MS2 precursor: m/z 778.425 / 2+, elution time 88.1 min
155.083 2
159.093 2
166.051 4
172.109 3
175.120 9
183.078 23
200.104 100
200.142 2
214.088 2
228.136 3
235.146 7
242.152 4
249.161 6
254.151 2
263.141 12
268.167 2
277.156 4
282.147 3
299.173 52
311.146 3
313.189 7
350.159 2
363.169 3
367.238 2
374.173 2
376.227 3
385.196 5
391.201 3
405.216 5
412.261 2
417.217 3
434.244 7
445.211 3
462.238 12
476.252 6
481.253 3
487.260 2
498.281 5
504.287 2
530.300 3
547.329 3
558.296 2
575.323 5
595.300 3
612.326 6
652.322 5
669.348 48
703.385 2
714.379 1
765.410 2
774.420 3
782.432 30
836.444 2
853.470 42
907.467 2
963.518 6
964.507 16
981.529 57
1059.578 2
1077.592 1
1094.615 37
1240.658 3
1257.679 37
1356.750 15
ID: AQVYIQAIGNLGH(+15.99)R - fair
Interpreted peaks: 175.120: y1, 385.196: y3, 498.281: y4, 612.326: y5, 669.348: y6, 782.432: y7, 853.470: y8, 981.529: y9, 1094.615: y10, 1257.679: y11, 1356.750: y12, 200.104: b2, 299.173: b3, 462.238: b4, 575.323: b5, 703.385: b6, 774.420: b7, 311.146: y2-NH3, 481.253: y4-NH3, 595.300: y5-NH3, 652.322: y6-NH3, 765.410: y7-NH3, 836.444: y8-NH3, 964.507: y9-NH3, 1077.592: y10-NH3, 1240.658: y11-NH3, 183.078: b2-NH3, 282.147: b3-NH3, 445.211: b4-NH3, 558.296: b5-NH3, 172.109: a2, 434.244: a4, 547.329: a5, 200.142: int(QV-CO), 228.136: int(QV), 235.146: int(VY-CO), 242.152: int(IQ), 249.161: int(YI-CO), 263.141: int(VY), 277.156: int(YI), 313.189: int(IQA), 376.227: int(VYI), 391.201: int(QVY), 405.216: int(YIQ), 476.252: int(YIQA), 504.287: int(QVYI)

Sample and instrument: Species sampled: Bombyx mori. Experimental condition: material: whole animal; time: egg, freshly laid (white); stage: egg. The digest was prepared with trypsin. Acquisition: HCD on Orbitrap Exploris 480.